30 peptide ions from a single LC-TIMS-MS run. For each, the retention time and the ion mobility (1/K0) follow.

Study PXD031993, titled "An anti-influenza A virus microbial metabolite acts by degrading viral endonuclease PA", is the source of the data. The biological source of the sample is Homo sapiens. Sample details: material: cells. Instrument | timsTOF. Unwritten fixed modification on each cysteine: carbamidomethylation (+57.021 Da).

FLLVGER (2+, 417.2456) RT 41.6 min; 1/K0 = 0.776
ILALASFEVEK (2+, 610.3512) RT 61.3 min; 1/K0 = 0.955
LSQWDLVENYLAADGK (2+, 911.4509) RT 77.9 min; 1/K0 = 1.134
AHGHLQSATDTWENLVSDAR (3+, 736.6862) RT 45.5 min; 1/K0 = 0.941
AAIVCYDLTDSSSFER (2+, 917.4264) RT 51.9 min; 1/K0 = 1.127
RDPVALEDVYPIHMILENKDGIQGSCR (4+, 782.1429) RT 65.3 min; 1/K0 = 0.993
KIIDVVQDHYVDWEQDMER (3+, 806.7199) RT 56.5 min; 1/K0 = 0.932
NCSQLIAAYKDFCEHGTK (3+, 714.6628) RT 43.0 min; 1/K0 = 0.958
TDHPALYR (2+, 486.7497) RT 10.2 min; 1/K0 = 0.837
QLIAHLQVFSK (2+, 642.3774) RT 44.3 min; 1/K0 = 0.995
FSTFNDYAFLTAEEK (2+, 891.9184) RT 65.9 min; 1/K0 = 1.118
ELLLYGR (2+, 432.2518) RT 44.4 min; 1/K0 = 0.785
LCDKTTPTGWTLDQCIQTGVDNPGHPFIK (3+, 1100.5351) RT 57.4 min; 1/K0 = 1.114
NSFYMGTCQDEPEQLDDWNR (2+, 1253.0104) RT 55.7 min; 1/K0 = 1.272
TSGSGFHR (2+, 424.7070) RT 6.8 min; 1/K0 = 0.785
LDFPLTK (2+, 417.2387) RT 43.9 min; 1/K0 = 0.785
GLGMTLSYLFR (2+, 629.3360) RT 79.3 min; 1/K0 = 0.959
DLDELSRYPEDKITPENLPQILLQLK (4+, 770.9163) RT 83.6 min; 1/K0 = 0.998
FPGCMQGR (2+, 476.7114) RT 16.9 min; 1/K0 = 0.822
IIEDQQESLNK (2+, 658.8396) RT 14.6 min; 1/K0 = 0.950
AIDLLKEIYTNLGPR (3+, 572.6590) RT 78.6 min; 1/K0 = 0.849
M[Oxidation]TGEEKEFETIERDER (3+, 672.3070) RT 22.8 min; 1/K0 = 0.909
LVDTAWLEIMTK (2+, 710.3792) RT 78.6 min; 1/K0 = 1.002
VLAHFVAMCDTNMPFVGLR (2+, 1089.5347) RT 71.1 min; 1/K0 = 1.280
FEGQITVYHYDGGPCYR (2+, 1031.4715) RT 40.2 min; 1/K0 = 1.172
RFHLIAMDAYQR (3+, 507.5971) RT 37.3 min; 1/K0 = 0.815
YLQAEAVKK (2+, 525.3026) RT 8.9 min; 1/K0 = 0.888
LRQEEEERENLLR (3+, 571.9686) RT 14.6 min; 1/K0 = 0.861
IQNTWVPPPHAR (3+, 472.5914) RT 24.3 min; 1/K0 = 0.763
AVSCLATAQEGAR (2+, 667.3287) RT 16.4 min; 1/K0 = 0.966